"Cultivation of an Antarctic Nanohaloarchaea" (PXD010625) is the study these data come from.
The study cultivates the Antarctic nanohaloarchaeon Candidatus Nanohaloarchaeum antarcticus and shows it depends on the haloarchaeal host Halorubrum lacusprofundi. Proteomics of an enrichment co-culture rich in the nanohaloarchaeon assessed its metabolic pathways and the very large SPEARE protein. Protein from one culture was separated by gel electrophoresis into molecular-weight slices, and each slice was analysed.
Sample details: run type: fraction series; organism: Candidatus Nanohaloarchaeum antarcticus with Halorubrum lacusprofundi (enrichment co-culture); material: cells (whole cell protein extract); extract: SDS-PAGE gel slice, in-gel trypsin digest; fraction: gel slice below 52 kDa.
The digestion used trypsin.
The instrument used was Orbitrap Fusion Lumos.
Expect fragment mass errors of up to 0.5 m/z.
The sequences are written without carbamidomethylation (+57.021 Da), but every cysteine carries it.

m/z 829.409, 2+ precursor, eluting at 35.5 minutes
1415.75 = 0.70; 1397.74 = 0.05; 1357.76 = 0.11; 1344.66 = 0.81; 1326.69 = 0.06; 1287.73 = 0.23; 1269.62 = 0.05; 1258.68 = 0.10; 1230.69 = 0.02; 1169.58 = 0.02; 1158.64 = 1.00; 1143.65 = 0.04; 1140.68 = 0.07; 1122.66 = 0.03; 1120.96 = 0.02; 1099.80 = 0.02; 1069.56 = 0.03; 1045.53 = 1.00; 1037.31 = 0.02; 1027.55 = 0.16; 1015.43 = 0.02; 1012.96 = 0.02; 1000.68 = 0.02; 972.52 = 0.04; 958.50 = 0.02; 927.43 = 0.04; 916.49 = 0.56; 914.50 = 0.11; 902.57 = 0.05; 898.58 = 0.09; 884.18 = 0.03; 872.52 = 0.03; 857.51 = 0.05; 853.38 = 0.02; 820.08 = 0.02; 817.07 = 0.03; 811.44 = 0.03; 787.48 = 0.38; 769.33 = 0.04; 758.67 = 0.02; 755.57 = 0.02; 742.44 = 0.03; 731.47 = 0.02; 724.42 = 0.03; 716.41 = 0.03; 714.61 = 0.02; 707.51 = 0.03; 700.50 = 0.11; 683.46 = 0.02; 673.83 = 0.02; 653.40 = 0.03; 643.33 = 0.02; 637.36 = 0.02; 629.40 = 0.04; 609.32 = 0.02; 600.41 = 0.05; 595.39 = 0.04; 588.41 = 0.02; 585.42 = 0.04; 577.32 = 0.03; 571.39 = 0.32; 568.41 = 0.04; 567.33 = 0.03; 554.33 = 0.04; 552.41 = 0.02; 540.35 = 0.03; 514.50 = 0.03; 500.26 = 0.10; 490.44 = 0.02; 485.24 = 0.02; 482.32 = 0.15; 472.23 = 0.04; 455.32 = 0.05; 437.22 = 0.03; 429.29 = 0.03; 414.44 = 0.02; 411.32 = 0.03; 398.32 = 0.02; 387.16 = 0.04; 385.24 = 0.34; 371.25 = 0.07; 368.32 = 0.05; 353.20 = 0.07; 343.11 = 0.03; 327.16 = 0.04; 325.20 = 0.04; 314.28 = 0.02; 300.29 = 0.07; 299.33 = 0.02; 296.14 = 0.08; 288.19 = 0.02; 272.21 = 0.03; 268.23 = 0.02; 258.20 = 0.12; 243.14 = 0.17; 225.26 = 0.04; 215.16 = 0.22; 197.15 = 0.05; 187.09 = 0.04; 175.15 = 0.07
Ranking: {"ELAGELEESEWPIR": "confident"}
PTMs: none
Neutral mass: 1656.803 Da
Annotated peaks: 175.15 -> y1 | 215.16 -> a2 | 225.26 -> b2-H2O | 243.14 -> b2 | 288.19 -> y2 | 296.14 -> b3-H2O | 314.28 -> b3 | 353.20 -> b4-H2O | 368.32 -> y3-NH3 | 371.25 -> b4 | 385.24 -> y3 | 472.23 -> a5 | 482.32 -> b5-H2O | 500.26 -> b5 | 554.33 -> y4-NH3 | 571.39 -> y4 | 585.42 -> a6 | 595.39 -> b6-H2O | 683.46 -> y5-NH3 | 700.50 -> y5 | 724.42 -> b7-H2O | 742.44 -> b7 | 787.48 -> y6 | 853.38 -> b8-H2O | 898.58 -> y7-H2O | 916.49 -> y7 | 958.50 -> b9 | 1027.55 -> y8-H2O | 1045.53 -> y8 | 1069.56 -> b10-H2O | 1140.68 -> y9-H2O | 1158.64 -> y9 | 1269.62 -> y10-H2O | 1287.73 -> y10 | 1326.69 -> y11-H2O | 1344.66 -> y11 | 1397.74 -> y12-H2O | 1415.75 -> y12